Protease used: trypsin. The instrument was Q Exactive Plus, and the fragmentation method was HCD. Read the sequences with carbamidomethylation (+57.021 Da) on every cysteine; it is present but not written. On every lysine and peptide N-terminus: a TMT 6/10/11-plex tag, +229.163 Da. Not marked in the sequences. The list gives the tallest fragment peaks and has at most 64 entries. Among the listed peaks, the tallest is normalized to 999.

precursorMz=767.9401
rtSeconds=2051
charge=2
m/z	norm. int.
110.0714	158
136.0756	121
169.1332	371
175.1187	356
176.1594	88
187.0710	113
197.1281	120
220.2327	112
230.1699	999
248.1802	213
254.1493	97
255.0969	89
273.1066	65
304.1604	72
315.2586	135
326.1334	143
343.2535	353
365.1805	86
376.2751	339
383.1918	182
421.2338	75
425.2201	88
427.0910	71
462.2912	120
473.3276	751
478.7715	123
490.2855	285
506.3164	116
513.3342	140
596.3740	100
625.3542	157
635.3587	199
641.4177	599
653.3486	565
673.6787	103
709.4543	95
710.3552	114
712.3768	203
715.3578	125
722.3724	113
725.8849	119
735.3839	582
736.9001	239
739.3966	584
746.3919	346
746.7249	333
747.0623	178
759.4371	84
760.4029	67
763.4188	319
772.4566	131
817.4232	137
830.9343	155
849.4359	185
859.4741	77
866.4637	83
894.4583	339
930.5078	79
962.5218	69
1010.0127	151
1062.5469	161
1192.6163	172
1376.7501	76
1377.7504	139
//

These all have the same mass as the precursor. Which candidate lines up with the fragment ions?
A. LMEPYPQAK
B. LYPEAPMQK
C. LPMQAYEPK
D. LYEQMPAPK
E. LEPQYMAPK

D
Matched b and y ions per candidate: 3 for A, 4 for B, 5 for C, 11 for D and 5 for E.

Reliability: very strong
Fragment ions: imm(Y) at 136.08, tag ion at 230.17, a1 at 315.26, b1 at 343.25, y1 at 376.28, y2 at 473.33, b2 at 506.32, b3 at 635.36, y4 at 641.42, b4-NH3 at 746.39, b4 at 763.42, y5 at 772.46, a5 at 866.46, b5 at 894.46, b7 at 1062.55, y8 at 1192.62